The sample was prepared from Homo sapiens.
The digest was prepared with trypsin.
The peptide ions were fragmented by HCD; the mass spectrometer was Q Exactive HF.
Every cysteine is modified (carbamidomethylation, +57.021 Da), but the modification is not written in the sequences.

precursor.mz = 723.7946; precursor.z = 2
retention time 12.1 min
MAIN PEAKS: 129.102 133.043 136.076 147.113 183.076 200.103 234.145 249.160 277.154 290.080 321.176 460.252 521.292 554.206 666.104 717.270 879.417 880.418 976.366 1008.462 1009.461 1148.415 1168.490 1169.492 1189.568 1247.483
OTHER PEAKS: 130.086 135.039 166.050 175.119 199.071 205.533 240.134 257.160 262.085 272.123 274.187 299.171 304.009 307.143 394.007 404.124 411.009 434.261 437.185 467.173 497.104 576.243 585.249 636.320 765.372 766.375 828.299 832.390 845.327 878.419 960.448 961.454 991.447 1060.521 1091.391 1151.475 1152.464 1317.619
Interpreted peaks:
| m/z | ion |
|---|---|
| 129.10 | y1-H2O |
| 130.09 | y1-NH3 |
| 133.04 | Imm-C(cam) |
| 136.08 | Imm-Y |
| 147.11 | y1 |
| 183.08 | b2-NH3 |
| 200.10 | b2 |
| 272.12 | internal-VGD |
| 299.17 | b3 |
| 307.14 | y2 |
| 467.17 | y3 |
| 554.21 | y4 |
| 717.27 | y5 |
| 828.30 | y6-NH3 |
| 845.33 | y6 |
| 976.37 | y7 |
| 1091.39 | y8 |
| 1148.42 | y9 |
| 1247.48 | y10 |
Ranking:
- AQVGDMQYSCCK, probability 99%
Mods: only the fixed ones; Elemental formula: C57H91N17O21S3; Mass error: +0.6 ppm; Matched intensity: 45%; Measured neutral mass: 1445.575 Da
Likely also present: YICENQDSISSK/2 at m/z 722.32, with y2 234.15, b2 277.15, y3 321.18, y4 434.26, b3 437.19, y5 521.29, y6 636.32, y8 878.42